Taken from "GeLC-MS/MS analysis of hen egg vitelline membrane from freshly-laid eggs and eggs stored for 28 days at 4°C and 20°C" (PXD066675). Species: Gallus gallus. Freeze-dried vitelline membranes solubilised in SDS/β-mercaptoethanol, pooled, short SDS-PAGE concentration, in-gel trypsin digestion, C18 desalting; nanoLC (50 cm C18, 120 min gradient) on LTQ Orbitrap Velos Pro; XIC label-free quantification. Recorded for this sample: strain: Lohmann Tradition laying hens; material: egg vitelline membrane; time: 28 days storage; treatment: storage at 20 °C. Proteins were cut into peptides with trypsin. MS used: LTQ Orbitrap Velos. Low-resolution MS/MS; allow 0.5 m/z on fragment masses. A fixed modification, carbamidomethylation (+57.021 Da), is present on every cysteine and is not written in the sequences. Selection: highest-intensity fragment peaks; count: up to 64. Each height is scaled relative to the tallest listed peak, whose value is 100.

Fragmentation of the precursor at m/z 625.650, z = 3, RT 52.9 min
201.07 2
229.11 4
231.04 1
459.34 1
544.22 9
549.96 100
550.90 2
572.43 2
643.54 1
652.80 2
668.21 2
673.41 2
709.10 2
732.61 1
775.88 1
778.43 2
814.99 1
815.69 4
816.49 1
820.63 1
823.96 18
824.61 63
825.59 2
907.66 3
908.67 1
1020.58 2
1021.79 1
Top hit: VEPSQFGRDDTALNGIR
How sure: 0.90
Chemical formula: C79H127N25O28
Matched intensity: 54%
Bond coverage: 3 of 16
Protein match: Vitelline membrane outer layer protein 1 (VMO1, P41366)
Position in protein: 58-74
Observed mass: 1873.928 Da
Residues the ladder does not order: V1-E2, P3-Q5, F6-A12, L13-R17
Fragment matches: 572.43 (y5), 668.21 (y12^2+), 823.96 (y15^2+ +PSQ), 549.96 (y15^3+), 229.11 (b2 +VE)